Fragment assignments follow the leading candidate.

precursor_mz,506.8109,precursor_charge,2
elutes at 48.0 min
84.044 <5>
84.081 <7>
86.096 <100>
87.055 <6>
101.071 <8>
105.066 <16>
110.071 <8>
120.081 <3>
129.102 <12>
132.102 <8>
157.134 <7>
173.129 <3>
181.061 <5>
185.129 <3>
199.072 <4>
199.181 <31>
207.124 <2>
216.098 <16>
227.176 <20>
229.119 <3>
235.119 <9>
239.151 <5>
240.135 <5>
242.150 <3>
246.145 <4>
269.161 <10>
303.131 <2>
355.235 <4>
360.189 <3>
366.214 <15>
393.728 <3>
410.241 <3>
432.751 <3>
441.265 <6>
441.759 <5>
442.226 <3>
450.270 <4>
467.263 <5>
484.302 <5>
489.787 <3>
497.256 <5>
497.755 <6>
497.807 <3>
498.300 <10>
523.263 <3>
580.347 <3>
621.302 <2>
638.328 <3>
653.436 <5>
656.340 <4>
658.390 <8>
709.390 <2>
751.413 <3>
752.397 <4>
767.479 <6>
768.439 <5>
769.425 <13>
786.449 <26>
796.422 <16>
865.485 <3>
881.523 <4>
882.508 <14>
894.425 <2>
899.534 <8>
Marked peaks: y1 at 132.102, y2 at 246.145, y3 at 360.189, y6 at 658.390, y7 at 786.449, y7++ at 393.728, y8 at 899.534, y8++ at 450.270, b2 at 227.176, b3 at 355.235, b6 at 653.436, b7 at 767.479, b8 at 881.523, b8++ at 441.265, y2-NH3 at 229.119, y7-NH3 at 769.425, y8-NH3 at 882.508, y8-NH3++ at 441.759, b8-NH3++ at 432.751, a2 at 199.181, precursor-H2O++ at 497.807, precursor-NH3++ at 498.300, int LQ at 242.150, immonium Q-NH3 at 84.044, immonium K-NH3 at 84.081, immonium L/I at 86.096, immonium N at 87.055, immonium Q at 101.071
Rank 1: ILQKGLNNL
Assignment confidence: confident, 99%
Could also be: -
Mods: none; Theoretical neutral mass: 1011.6077 Da; Precursor error: -0.4 ppm; Backbone bonds with an ion: 6 of 8; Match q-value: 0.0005; Protein: Cullin-4B (CUL4B, Q13620); Residues: 456-464; Protein's organism: Homo sapiens; Observed mass: 1011.607 Da; Order not shown by the fragments: K4-L6

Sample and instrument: Sample: Homo sapiens. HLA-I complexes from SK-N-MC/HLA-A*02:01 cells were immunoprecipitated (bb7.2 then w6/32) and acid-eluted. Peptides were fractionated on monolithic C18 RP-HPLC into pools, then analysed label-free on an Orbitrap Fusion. Conditions of this sample: run type: fraction series; strain: SK-N-MC expressing HLA-A*02:01; material: cells; health: Ewing sarcoma; treatment: interferon gamma; dose: 100 IU/mL; time: 24 h; extract: HLA class I peptides (bb7.2 immunoprecipitation); fraction: 7. Enzyme: none (no digestion step). Spectra were recorded on Orbitrap Fusion using HCD fragmentation.